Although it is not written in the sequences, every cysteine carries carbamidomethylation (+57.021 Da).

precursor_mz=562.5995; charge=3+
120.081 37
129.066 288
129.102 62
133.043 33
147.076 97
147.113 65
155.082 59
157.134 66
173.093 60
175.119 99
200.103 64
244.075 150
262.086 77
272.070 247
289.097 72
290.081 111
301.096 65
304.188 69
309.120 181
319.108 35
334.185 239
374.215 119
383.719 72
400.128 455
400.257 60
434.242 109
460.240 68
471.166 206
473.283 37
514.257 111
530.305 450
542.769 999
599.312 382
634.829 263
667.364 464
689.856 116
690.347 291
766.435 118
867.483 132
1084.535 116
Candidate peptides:
- ECQAIGCTVHGVAGAR	99%
Molecular formula: C67H112N24O23S2
Precursor error: -0.4 ppm
Backbone bonds with an ion: 12 of 15
Taxon: Cupriavidus necator
Order not fixed by the main ion series: E1-C2, A13-A15
Annotation: 129.066 int(AG), 133.043 imm(C(cam)), 175.119 y1, 200.103 int(QA), 262.086 a2, 272.070 b2-H2O, 289.097 int(CQ), 290.081 b2, 301.096 int(GCT-H2O), 319.108 int(GCT), 334.185 y7(2+), 374.215 y4, 383.719 y8(2+), 400.128 b3-H2O, 434.242 y9(2+), 471.166 b4-H2O, 473.283 y5, 514.257 y10(2+), 530.305 y6, 542.769 y11(2+), 599.312 y12(2+), 634.829 y13(2+), 667.364 y7, 689.856 y14-H2O(2+), 690.347 y14-NH3(2+), 766.435 y8, 867.483 y9, 1084.535 y11

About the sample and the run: The analysed material came from Cupriavidus necator H16. Sample conditions: strain: H16 (DSM 428); genome: GCA_000009285.2; material: whole cells; setting: chemostat steady state; medium: minimal medium, ammonium limitation (fructose carbon source); dilution rate: 0.25 per hour. The proteins underwent trypsin digestion. Instrument and fragmentation method: Q Exactive HF, HCD.